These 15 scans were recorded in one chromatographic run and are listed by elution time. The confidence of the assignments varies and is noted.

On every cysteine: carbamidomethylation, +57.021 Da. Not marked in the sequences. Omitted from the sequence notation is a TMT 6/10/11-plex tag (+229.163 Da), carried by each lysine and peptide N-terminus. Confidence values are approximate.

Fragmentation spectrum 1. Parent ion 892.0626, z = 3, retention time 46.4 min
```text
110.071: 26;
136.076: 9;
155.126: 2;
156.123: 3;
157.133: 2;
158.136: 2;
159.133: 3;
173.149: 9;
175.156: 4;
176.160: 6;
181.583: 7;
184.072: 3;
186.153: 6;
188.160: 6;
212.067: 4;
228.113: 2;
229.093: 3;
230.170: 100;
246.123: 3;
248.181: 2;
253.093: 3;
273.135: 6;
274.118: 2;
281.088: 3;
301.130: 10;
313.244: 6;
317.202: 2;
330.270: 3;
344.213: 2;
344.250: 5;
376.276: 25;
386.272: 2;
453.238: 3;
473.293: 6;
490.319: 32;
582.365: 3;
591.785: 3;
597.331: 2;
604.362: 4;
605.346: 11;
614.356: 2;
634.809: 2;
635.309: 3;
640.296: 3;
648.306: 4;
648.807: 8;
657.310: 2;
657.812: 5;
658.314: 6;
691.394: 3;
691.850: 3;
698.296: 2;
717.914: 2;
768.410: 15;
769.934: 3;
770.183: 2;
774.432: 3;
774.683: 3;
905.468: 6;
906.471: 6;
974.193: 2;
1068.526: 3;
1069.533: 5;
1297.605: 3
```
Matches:
* RNNS(+79.97)NNSS(+79.97)NNIYHYDNK with an M+2 precursor: very weak
* RNNS(+79.97)NNS(+79.97)SNNIYHYDNK with an M+2 precursor: very weak
* RNNSNNS(+79.97)S(+79.97)NNIYHYDNK with an M+2 precursor: very weak
* RNNSNNS(+79.97)SNNIY(+79.97)HYDNK with an M+2 precursor: very weak
The fragments leave the site open.
Assigned peaks for the first candidate:
110.071  immonium H
136.076  immonium Y
230.170  whole tag
376.276  y1
386.272  b1
453.238  y5++
473.293  y2-NH3
490.319  y2
597.331  b3-NH3
605.346  y3
614.356  b3
768.410  y4
905.468  y5
906.471  y5 isotope
1068.526  y6
1069.533  y6 isotope

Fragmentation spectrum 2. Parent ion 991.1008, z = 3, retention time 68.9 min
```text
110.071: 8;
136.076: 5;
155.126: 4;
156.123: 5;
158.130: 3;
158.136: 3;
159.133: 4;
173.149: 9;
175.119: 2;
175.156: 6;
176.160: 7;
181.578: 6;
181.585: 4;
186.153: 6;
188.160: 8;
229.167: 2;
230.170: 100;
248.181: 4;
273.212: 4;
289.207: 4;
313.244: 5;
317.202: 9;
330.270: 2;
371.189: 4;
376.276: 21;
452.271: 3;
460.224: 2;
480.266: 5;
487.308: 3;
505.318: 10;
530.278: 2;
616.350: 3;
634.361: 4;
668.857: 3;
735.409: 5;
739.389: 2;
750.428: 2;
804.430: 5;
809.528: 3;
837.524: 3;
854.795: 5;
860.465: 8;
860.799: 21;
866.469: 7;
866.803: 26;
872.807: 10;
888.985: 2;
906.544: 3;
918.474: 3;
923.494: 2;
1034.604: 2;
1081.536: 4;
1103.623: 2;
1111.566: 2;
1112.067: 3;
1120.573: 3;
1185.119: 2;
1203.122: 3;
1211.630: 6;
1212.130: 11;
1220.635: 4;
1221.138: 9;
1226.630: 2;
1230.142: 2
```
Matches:
* SYKS(+79.97)QS(+79.97)AS(+79.97)VRYNS(+79.97)TEEK: strong
Elemental formula: C106[13C]12H194N27[15N]3O50P4 | Precursor mass error: -0.6 ppm | Protein: Serine/arginine-rich splicing factor 4 (PF3D7_1022400, Q8IJI0) | Position in protein: 420-436
Assigned peaks:
136.076  immonium Y
230.170  whole tag
289.207  a1
317.202  b1
376.276  y1
452.271  a2
480.266  b2
487.308  y2-H2O
505.318  y2
616.350  y3-H2O
634.361  y3
668.857  y9-H3PO4++
735.409  y4
804.430  y5-H3PO4
809.528  a3
837.524  b3
906.544  b4-H3PO4
918.474  y6-H3PO4
1034.604  b5-H3PO4
1081.536  y7-H3PO4

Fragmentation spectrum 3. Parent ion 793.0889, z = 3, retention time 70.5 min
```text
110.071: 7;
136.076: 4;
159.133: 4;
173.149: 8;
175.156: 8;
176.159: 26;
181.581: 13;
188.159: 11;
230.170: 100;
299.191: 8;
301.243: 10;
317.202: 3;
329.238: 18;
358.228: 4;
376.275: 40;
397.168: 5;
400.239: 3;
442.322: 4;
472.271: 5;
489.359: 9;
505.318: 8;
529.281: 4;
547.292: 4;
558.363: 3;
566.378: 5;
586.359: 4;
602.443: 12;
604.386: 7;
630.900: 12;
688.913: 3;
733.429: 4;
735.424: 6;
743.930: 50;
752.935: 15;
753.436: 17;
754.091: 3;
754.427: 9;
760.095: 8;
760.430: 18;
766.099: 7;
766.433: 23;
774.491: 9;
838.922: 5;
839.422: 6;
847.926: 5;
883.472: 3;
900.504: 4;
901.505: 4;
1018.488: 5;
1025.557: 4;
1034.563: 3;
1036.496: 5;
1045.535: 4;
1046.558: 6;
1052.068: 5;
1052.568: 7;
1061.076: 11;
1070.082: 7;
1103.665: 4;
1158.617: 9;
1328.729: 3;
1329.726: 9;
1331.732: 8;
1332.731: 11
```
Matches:
* STES(+79.97)STVDEKGDIIK with an M+1 precursor: weak
* STESS(+79.97)TVDEKGDIIK with an M+1 precursor: very weak
* STESST(+79.97)VDEKGDIIK with an M+1 precursor: very weak
* S(+79.97)TESSTVDEKGDIIK with an M+1 precursor: very weak
The fragments leave the site open.
Protein: Phosphatidate cytidylyltransferase (PF3D7_1409900, Q8ILZ6) | Position in protein: 35-49
Assigned peaks for the first candidate:
230.170  whole tag
317.202  b1
376.275  y1
400.239  b2-H2O
489.359  y2
529.281  b3-H2O
547.292  b3
566.378  y6++
602.443  y3
630.900  y7++
760.095  parent-H3PO4+++
760.430  parent-H3PO4+++ isotope
774.491  y5
838.922  b12-H3PO4++
839.422  b12-H3PO4++ isotope
1018.488  b8-H3PO4

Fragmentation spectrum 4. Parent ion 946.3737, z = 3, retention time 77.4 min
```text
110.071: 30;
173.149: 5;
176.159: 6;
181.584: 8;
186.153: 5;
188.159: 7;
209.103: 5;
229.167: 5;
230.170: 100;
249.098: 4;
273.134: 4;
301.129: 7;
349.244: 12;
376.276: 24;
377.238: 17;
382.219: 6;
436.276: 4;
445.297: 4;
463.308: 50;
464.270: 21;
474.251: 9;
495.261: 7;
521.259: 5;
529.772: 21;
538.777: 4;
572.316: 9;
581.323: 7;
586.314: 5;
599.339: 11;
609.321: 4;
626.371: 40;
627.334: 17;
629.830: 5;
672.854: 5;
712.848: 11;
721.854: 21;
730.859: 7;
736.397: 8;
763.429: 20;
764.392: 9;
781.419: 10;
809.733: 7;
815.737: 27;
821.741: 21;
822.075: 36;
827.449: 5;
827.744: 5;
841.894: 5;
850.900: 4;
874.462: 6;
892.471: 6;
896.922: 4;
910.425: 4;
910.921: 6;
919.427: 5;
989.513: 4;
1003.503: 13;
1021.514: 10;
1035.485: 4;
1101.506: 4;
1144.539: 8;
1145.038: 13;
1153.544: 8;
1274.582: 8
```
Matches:
* FSYHS(+79.97)RS(+79.97)IS(+79.97)S(+79.97)DEEHYSK: strong
Elemental formula: C105[13C]8H171N27[15N]2O48P4 | Precursor mass error: +0.1 ppm | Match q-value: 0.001 | Protein: Splicing factor U2AF large subunit, putative (PF3D7_1468800, Q8IKE9) | Position in protein: 327-343
Assigned peaks:
110.071  immonium H
230.170  whole tag
273.134  internal YH-CO
301.129  internal YH
349.244  a1
376.276  y1
377.238  b1
382.219  y4++
436.276  a2
445.297  y2-H2O
463.308  y2
464.270  b2
495.261  b6-H3PO4++
599.339  a3
609.321  b3-H2O
626.371  y3
627.334  b3
736.397  a4
763.429  y4
764.392  b4
874.462  y5-H2O
892.471  y5
989.513  b6-H3PO4
1003.503  y6-H2O
1021.514  y6

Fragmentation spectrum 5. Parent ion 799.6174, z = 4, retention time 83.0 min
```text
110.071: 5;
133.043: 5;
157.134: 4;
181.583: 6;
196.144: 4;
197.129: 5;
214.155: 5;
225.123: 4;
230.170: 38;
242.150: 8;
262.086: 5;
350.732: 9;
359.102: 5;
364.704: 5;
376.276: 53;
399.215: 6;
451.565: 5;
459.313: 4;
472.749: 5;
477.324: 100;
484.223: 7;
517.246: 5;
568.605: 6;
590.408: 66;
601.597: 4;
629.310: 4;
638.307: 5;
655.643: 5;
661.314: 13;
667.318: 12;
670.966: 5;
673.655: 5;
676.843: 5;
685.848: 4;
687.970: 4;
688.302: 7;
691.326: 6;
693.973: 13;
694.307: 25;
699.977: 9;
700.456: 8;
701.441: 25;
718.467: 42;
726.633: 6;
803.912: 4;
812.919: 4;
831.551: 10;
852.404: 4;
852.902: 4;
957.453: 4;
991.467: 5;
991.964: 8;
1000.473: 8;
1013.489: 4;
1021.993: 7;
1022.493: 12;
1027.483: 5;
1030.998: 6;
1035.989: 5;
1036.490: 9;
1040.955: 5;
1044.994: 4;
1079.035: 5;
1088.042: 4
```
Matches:
* NNNRS(+79.97)FS(+79.97)NRS(+79.97)VATCESAIQLTK: very weak
* NNNRS(+79.97)FS(+79.97)NRSVATCES(+79.97)AIQLTK: very weak
* NNNRS(+79.97)FS(+79.97)NRSVAT(+79.97)CESAIQLTK: very weak
* NNNRS(+79.97)FSNRS(+79.97)VAT(+79.97)CESAIQLTK: very weak
The fragments leave the site open.
Assigned peaks for the first candidate:
133.043  immonium C(cam)
214.155  internal IQ-CO
230.170  whole tag
242.150  internal IQ
262.086  internal TC
350.732  y4-H2O++
364.704  b4++
376.276  y1
399.215  b5-H3PO4++
459.313  y2-H2O
472.749  b6-H3PO4++
477.324  y2
590.408  y3
691.326  b9-H3PO4++
700.456  y4-H2O
701.441  y4-NH3
718.467  y4
831.551  y5

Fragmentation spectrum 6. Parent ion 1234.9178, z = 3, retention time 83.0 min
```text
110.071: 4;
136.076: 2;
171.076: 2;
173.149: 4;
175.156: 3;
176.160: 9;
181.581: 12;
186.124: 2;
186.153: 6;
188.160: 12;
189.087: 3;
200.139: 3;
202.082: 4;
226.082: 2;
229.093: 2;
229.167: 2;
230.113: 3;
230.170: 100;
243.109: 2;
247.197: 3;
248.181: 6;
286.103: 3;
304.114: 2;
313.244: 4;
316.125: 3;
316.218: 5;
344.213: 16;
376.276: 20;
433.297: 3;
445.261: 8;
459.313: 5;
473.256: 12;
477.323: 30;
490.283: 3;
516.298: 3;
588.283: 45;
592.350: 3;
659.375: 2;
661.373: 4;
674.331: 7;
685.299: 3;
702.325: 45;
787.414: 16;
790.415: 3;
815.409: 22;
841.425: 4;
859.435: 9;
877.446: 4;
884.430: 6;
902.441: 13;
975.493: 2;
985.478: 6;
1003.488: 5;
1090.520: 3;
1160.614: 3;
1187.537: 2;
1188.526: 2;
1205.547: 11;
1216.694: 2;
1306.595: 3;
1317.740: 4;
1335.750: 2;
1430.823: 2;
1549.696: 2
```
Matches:
* NEDNISTSDTQNVS(+79.97)NNIITKSES(+79.97)DTK with an M+1 precursor: moderate
* NEDNISTSDTQNVS(+79.97)NNIITKS(+79.97)ESDTK with an M+1 precursor: very weak
The fragments leave the site open.
Protein: RNA helicase (PF3D7_1459000, Q8IKP1) | Position in protein: 184-209
Assigned peaks for the first candidate:
171.076  internal ST-H2O
189.087  internal ST
229.093  internal NN
230.113  internal TQ
230.170  whole tag
243.109  internal QN
286.103  internal TSD-H2O
304.114  internal TSD
316.218  a1
344.213  b1
376.276  y1
445.261  a2
459.313  y2-H2O
473.256  b2
477.323  y2
588.283  b3
592.350  y3
661.373  y4-H3PO4
674.331  a4
685.299  b4-NH3
702.325  b4
787.414  a5
790.415  y5-H3PO4
815.409  b5
877.446  y6-H3PO4
884.430  b6-H2O
902.441  b6
975.493  a7
985.478  b7-H2O
1003.488  b7
1090.520  b8
1187.537  b9-H2O
1188.526  b9-NH3
1205.547  b9
1306.595  b10
1335.750  y8-H3PO4

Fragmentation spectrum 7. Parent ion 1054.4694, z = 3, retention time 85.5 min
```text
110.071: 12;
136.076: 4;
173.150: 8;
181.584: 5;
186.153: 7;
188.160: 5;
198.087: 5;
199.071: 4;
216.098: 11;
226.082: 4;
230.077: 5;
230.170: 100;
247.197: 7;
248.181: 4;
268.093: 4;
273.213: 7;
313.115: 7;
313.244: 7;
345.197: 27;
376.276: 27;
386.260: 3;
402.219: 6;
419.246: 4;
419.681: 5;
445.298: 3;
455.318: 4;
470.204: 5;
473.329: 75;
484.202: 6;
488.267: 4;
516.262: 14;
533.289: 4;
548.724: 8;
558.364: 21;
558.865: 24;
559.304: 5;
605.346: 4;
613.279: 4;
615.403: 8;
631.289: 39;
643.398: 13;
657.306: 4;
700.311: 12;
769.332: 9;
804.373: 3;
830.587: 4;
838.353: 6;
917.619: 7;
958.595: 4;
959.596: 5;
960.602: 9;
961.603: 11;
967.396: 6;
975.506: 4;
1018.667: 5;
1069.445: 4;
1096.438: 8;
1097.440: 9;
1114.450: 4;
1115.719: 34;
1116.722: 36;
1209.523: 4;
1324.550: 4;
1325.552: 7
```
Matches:
* DGNDS(+79.97)S(+79.97)S(+79.97)EELDNTNVPTSKPK: weak
* DGNDS(+79.97)SS(+79.97)EELDNT(+79.97)NVPTSKPK: very weak
* DGNDS(+79.97)S(+79.97)SEELDNT(+79.97)NVPTSKPK: very weak
* DGNDSS(+79.97)S(+79.97)EELDNT(+79.97)NVPTSKPK: very weak
The fragments leave the site open.
Protein: Plasmodium RESA N-terminal domain-containing protein (PF3D7_0731300, Q8IBE9) | Position in protein: 74-94
Assigned peaks for the first candidate:
230.170  whole tag
345.197  b1
376.276  y1
402.219  b2
455.318  y2-H2O
473.329  y2
488.267  a3
516.262  b3
558.364  y6++
558.865  y6++ isotope
613.279  b4-H2O
631.289  b4
643.398  internal PTSK
700.311  b5-H3PO4
830.587  y3
917.619  y4
1018.667  y5
1115.719  y6
1116.722  y6 isotope

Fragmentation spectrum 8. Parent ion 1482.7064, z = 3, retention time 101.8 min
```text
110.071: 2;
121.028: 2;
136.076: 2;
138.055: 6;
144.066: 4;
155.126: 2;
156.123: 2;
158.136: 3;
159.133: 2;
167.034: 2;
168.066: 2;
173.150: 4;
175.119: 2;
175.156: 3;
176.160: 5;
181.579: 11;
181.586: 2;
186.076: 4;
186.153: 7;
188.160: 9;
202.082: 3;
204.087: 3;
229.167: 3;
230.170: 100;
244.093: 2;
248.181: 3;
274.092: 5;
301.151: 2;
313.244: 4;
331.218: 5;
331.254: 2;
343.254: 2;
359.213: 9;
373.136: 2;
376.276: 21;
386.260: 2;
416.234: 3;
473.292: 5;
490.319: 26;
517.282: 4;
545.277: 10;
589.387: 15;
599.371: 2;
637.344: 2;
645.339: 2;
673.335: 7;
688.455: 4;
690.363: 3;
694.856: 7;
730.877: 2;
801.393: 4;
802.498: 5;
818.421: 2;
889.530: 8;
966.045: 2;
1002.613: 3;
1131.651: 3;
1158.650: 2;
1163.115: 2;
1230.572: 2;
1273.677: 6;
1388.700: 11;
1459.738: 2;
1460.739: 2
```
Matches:
* EGEQQKDDAIKS(+79.97)NET(+79.97)YEEENEEISNVVNK with an M+1 precursor: very weak
* EGEQQKDDAIKS(+79.97)NETY(+79.97)EEENEEISNVVNK with an M+1 precursor: very weak
* EGEQQKDDAIKSNET(+79.97)Y(+79.97)EEENEEISNVVNK with an M+1 precursor: very weak
The fragments leave the site open.
Protein: Uncharacterized protein (PF3D7_1031800, Q8IJ87) | Position in protein: 15-43
Assigned peaks for the first candidate:
136.076  immonium Y
202.082  internal SN
230.170  whole tag
244.093  internal NE
301.151  internal SNV
331.218  a1
359.213  b1
373.136  internal EEN
376.276  y1
416.234  b2
473.292  y2-NH3
490.319  y2
517.282  a3
545.277  b3
589.387  y3
637.344  b7++
645.339  a4
673.335  b4
688.455  y4
694.856  b8++
801.393  b5
802.498  y5
889.530  y6
1002.613  y7
1131.651  y8
1158.650  b6
1273.677  b7
1388.700  b8
1459.738  b9
1460.739  b9 isotope

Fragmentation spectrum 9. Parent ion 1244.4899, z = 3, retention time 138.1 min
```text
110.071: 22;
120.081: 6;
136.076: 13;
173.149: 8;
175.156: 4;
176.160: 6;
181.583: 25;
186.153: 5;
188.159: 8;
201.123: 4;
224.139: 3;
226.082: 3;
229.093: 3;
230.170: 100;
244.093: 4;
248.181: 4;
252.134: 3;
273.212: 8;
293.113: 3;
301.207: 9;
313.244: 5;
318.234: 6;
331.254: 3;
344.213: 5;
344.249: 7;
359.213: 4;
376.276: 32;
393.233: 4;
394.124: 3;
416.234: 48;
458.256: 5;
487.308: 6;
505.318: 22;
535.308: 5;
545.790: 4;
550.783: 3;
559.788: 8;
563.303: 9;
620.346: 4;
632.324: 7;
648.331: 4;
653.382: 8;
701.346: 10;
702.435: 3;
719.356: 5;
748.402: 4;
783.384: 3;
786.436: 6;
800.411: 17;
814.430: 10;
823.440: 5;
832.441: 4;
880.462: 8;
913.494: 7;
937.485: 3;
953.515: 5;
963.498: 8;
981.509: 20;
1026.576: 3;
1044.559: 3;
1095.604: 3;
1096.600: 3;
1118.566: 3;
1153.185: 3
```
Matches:
* ADFS(+79.97)SLCS(+79.97)DNNGY(+79.97)EMFENNYRQDEK: very weak
* ADFSS(+79.97)LCS(+79.97)DNNGY(+79.97)EMFENNYRQDEK: very weak
* ADFS(+79.97)SLCS(+79.97)DNNGYEMFENNY(+79.97)RQDEK: very weak
* ADFSS(+79.97)LCS(+79.97)DNNGYEMFENNY(+79.97)RQDEK: very weak
The fragments leave the site open.
Assigned peaks for the first candidate:
120.081  immonium F
136.076  immonium Y
230.170  whole tag
273.212  a1
301.207  b1
376.276  y1
416.234  b2
487.308  y2-H2O
505.318  y2
535.308  a3
563.303  b3
620.346  y3
632.324  b4-H3PO4
648.331  y8++
719.356  b5-H3PO4
748.402  y4
832.441  b6-H3PO4

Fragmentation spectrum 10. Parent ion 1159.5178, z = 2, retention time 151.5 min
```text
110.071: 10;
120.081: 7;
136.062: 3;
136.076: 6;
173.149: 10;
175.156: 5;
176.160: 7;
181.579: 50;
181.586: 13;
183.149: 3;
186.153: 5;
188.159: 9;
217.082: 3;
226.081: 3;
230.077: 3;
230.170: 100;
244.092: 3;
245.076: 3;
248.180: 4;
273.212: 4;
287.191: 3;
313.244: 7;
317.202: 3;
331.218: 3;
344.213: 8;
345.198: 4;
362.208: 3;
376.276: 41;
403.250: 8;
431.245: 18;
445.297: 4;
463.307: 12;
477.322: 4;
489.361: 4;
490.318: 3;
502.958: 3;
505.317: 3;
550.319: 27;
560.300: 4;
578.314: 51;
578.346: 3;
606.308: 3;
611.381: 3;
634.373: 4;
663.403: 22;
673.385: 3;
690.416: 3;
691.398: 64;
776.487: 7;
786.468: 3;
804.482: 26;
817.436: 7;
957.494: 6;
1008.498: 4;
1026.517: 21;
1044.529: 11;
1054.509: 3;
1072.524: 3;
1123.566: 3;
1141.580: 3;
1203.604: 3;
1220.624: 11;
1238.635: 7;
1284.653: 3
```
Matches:
* GGSFLLPPS(+79.97)S(+79.97)AS(+79.97)NGNSK: strong
Elemental formula: C85[13C]8H153N22[15N]2O38P3 | Precursor mass error: +0.5 ppm | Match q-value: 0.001 | Protein: Nucleoporin NUP313, putative (PF3D7_1446500, Q8IL08) | Position in protein: 2168-2184
Assigned peaks:
120.081  immonium F
230.170  whole tag
287.191  b1
344.213  b2
376.276  y1
403.250  a3
431.245  b3
445.297  y2-H2O
463.307  y2
550.319  a4
560.300  b4-H2O
578.314  b4
634.373  y4
663.403  a5
673.385  b5-H2O
691.398  b5
776.487  a6
786.468  b6-H2O
804.482  b6
817.436  y6-H3PO4

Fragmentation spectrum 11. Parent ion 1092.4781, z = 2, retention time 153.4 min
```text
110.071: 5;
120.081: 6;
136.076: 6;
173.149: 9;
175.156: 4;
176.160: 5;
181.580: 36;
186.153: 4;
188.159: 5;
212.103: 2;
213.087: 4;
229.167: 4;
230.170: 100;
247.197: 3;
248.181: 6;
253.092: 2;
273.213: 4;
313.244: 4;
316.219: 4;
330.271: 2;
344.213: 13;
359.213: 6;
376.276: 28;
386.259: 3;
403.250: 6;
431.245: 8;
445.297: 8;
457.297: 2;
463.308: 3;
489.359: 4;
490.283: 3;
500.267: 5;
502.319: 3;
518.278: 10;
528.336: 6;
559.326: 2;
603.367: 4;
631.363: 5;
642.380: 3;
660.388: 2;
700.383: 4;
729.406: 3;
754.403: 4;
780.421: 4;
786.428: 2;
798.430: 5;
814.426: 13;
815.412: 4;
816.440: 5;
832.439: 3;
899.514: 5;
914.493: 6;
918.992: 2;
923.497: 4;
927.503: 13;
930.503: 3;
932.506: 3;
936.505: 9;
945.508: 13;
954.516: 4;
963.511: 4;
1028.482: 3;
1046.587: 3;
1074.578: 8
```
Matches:
* NSSLSNIFS(+79.97)S(+79.97)NT(+79.97)SK: weak
* NSSLSNIFS(+79.97)S(+79.97)NTS(+79.97)K: very weak
* NSSLS(+79.97)NIFSS(+79.97)NT(+79.97)SK: very weak
The fragments leave the site open.
Assigned peaks for the first candidate:
120.081  immonium F
230.170  whole tag
316.219  a1
344.213  b1
376.276  y1
403.250  a2
431.245  b2
445.297  y2-H2O
463.308  y2
490.283  a3
500.267  b3-H2O
518.278  b3
603.367  a4
631.363  b4
660.388  y4-H3PO4
700.383  b5-H2O
814.426  b6-H2O
815.412  b6-NH3
832.439  b6
927.503  b7-H2O
1074.578  b8-H2O

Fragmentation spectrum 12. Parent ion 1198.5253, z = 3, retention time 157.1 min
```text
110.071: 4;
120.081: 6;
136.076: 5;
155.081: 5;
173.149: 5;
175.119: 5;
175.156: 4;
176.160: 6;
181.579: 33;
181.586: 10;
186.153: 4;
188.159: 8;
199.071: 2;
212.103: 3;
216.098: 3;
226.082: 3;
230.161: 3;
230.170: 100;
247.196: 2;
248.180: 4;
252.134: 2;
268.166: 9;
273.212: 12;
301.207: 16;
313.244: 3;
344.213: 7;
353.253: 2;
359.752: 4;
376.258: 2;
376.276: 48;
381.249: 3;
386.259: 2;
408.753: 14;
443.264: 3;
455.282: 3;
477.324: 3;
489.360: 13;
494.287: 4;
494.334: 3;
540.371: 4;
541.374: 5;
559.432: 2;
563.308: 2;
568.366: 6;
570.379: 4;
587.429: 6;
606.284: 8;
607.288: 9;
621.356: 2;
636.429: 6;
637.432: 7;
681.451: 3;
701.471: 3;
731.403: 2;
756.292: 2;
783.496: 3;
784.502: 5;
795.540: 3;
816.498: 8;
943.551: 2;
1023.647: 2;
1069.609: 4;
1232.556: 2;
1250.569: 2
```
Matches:
* KNDS(+79.97)TS(+79.97)NVS(+79.97)NIS(+79.97)EENQGNNFFIK: very weak
* KNDS(+79.97)T(+79.97)SNVS(+79.97)NIS(+79.97)EENQGNNFFIK: very weak
* KNDS(+79.97)T(+79.97)S(+79.97)NVS(+79.97)NISEENQGNNFFIK: very weak
* KNDS(+79.97)T(+79.97)S(+79.97)NVSNIS(+79.97)EENQGNNFFIK: very weak
The fragments leave the site open.
Protein: Uncharacterized protein (PF3D7_1320700, Q8IEA7) | Position in protein: 949-971
Assigned peaks for the first candidate:
120.081  immonium F
230.170  whole tag
376.276  y1
408.753  b3++
443.264  b4-H3PO4++
489.360  y2
559.432  a1
587.429  b1
636.429  y3
701.471  b2
783.496  y4
816.498  b3

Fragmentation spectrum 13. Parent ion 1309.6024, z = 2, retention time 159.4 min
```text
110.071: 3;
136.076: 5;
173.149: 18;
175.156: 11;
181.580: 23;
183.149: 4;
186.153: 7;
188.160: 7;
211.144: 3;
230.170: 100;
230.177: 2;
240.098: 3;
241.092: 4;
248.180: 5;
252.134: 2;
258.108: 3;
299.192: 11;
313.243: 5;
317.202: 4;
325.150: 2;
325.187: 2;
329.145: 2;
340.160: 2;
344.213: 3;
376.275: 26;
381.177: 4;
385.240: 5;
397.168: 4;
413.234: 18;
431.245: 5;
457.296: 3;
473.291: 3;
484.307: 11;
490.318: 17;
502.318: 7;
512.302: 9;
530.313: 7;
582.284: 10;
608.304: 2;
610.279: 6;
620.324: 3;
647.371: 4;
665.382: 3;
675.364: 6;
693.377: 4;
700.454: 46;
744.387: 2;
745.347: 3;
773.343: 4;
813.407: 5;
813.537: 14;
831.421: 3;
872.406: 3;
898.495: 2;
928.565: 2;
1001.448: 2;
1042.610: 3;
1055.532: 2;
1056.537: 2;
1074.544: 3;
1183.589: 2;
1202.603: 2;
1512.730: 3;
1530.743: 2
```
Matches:
* S(+79.97)NVYS(+79.97)S(+79.97)IEQVNDLPLNK: strong
Elemental formula: C99[13C]8H177N24[15N]2O43P3 | Precursor mass error: +0.7 ppm | Protein: Putative E3 ubiquitin-protein ligase protein PFF1365c (PFF1365c, C6KTB7) | Position in protein: 2305-2321
Assigned peaks:
136.076  immonium Y
230.170  whole tag
325.187  internal PLN
329.145  internal VND
376.275  y1
397.168  b1
413.234  b2-H3PO4
473.291  y2-NH3
490.318  y2
512.302  b3-H3PO4
582.284  a3
610.279  b3
675.364  b4-H3PO4
700.454  y4
745.347  a4
773.343  b4
813.537  y5
831.421  y12-NH3++
928.565  y6
1042.610  y7

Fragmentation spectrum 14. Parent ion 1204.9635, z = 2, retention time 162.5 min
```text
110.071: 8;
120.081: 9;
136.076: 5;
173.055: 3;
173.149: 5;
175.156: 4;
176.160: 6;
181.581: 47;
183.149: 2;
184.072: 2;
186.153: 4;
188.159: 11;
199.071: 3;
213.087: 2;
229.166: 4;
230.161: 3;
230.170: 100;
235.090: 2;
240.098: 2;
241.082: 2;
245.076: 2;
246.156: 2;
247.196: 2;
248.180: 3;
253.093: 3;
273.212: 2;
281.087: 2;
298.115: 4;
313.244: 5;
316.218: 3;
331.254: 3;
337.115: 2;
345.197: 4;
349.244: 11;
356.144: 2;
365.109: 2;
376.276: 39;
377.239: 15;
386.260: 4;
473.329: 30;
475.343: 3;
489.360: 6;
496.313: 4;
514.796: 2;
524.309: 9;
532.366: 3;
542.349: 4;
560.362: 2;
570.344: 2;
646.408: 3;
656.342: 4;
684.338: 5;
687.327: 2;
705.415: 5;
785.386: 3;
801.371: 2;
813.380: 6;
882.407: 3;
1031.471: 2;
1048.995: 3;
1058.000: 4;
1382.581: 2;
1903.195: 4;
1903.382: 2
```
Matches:
* FFCES(+79.97)SS(+79.97)ENEYS(+79.97)PK: very weak
* FFCES(+79.97)S(+79.97)SENEYS(+79.97)PK: very weak
* FFCESS(+79.97)S(+79.97)ENEYS(+79.97)PK: very weak
* FFCES(+79.97)S(+79.97)S(+79.97)ENEYSPK: very weak
The fragments leave the site open.
Protein: Bromodomain protein, putative (PF3D7_1234100, Q8I581) | Position in protein: 2945-2958
Assigned peaks for the first candidate:
120.081  immonium F
136.076  immonium Y
230.170  whole tag
349.244  a1
376.276  y1
377.239  b1
473.329  y2
496.313  a2
524.309  b2
542.349  y3-H3PO4
656.342  a3
684.338  b3
705.415  y4-H3PO4
785.386  y4-H2O
813.380  b4
882.407  b5-H3PO4

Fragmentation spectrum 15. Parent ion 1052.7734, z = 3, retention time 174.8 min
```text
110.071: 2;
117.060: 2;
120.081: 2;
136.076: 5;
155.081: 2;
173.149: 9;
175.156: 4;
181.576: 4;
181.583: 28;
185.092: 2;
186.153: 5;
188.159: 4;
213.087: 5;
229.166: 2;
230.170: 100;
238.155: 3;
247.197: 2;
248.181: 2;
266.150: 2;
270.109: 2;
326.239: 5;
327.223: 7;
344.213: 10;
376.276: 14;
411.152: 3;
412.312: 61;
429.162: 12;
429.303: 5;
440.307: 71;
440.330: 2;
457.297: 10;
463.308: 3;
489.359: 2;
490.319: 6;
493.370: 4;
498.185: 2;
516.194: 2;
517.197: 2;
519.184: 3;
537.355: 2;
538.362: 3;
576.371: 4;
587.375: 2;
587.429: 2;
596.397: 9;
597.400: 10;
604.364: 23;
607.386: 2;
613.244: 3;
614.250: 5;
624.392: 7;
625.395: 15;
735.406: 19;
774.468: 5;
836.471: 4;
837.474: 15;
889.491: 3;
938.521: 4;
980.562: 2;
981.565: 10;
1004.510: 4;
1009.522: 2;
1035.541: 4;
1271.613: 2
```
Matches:
* NLFMPGDNT(+79.97)S(+79.97)IY(+79.97)DNTDDGINNK: very weak
* NLFMPGDNT(+79.97)S(+79.97)IYDNT(+79.97)DDGINNK: very weak
* NLFMPGDNTS(+79.97)IY(+79.97)DNT(+79.97)DDGINNK: very weak
* NLFMPGDNT(+79.97)SIY(+79.97)DNT(+79.97)DDGINNK: very weak
The fragments leave the site open.
Assigned peaks for the first candidate:
120.081  immonium F
136.076  immonium Y
230.170  whole tag
344.213  b1
376.276  y1
429.303  a2
457.297  b2
490.319  y2
576.371  a3
604.364  b3
735.406  b4
774.468  y5
1004.510  b7

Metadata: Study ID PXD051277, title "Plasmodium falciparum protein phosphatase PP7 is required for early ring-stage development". Species: Plasmodium falciparum 3D7. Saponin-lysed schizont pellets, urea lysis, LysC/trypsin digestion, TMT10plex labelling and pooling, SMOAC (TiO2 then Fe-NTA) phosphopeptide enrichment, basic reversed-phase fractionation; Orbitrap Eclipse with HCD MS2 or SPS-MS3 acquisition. The sample: strain: 3D7 DiCre PP7-HA:loxP; material: schizonts (saponin-lysed parasite pellet); medium: RPMI 1640 with Albumax II in human erythrocytes; extract: SMOAC phosphopeptide enrichment, basic reversed-phase fractionation; tmt channels: vehicle (DMSO) vs rapamycin-induced PP7 disruption, 5 each; fraction: fraction 4. Protease: trypsin. The spectra come from Orbitrap Eclipse, and fragmentation was by HCD.